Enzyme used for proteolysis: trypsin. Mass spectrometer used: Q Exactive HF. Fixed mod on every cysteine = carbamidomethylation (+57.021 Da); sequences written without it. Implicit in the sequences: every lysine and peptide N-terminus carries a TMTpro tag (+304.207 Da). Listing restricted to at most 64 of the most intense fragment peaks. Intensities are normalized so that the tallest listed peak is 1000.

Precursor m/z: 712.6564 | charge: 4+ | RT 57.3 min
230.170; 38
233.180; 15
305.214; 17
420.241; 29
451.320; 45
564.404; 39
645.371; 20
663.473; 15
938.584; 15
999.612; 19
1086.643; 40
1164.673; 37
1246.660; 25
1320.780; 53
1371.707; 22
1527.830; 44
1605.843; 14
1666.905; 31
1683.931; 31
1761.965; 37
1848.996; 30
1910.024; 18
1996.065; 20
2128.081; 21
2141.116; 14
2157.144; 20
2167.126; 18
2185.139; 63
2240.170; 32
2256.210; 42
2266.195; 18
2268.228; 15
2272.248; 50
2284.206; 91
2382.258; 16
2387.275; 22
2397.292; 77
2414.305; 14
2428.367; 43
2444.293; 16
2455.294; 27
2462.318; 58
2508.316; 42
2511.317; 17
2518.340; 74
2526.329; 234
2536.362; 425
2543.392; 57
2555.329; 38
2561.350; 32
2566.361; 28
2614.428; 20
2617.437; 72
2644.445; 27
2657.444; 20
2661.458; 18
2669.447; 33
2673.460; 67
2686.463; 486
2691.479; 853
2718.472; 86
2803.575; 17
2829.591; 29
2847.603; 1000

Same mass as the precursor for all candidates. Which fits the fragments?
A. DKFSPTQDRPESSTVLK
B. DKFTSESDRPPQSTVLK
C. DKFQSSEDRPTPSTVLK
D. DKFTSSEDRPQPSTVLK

(A)

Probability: 0.99
Peak labels: intact tag = 305.214, b1 = 420.241, y1 = 451.320, y2 = 564.404, y3 = 663.473, y6 = 938.584, b3 = 999.612, b4 = 1086.643, y8 = 1164.673, y9 = 1320.780, b8 = 1527.830, b9-NH3 = 1666.905, b9 = 1683.931, y13 = 1761.965, y14 = 1848.996, b11 = 1910.024, y15 = 1996.065, a14 = 2157.144, b14-H2O = 2167.126, b14 = 2185.139, a15 = 2256.210, b15-H2O = 2266.195, b15 = 2284.206, b16 = 2397.292, y16 = 2428.367, precursor = 2847.603